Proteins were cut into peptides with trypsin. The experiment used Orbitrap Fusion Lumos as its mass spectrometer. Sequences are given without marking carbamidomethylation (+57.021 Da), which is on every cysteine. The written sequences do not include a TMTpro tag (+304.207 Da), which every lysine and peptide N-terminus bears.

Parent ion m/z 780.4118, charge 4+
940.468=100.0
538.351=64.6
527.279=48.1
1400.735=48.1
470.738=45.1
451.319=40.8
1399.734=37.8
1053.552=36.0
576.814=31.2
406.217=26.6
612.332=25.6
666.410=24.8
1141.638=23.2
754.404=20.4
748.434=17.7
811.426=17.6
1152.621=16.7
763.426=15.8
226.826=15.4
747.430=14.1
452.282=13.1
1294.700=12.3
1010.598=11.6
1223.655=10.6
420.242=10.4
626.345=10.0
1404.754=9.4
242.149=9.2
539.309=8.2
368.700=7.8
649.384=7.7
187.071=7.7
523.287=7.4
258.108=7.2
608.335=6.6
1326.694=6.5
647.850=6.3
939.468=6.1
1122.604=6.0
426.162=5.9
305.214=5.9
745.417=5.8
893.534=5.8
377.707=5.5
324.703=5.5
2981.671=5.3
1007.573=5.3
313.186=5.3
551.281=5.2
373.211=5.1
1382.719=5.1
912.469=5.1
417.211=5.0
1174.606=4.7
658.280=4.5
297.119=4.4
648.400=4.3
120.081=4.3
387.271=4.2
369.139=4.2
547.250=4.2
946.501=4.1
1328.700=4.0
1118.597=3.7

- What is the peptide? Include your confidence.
  FSSQGEIVAALQEQGFDNINQSK
Estimated confidence: 0.99

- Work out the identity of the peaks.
  120.081 (imm(F)); 187.071 (internal-GE); 242.149 (internal-LQ); 258.108 (internal-QE); 305.214 (intact tag); 313.186 (internal-ALQ); 324.703 (y3-H2O^2); 451.319 (y1); 452.282 (b1); 538.351 (y2); 539.309 (b2); 608.335 (b3-H2O); 626.345 (b3); 648.400 (y3-H2O); 649.384 (y3-NH3); 666.410 (y3); 754.404 (b4); 763.426 (y4-NH3); 811.426 (b5); 893.534 (y5); 912.469 (a6); 940.468 (b6); 1007.573 (y6); 1053.552 (b7); 1122.604 (y7); 1152.621 (b8); 1174.606 (y19-NH3^2); 1223.655 (b9); 1294.700 (b10); 1326.694 (y9)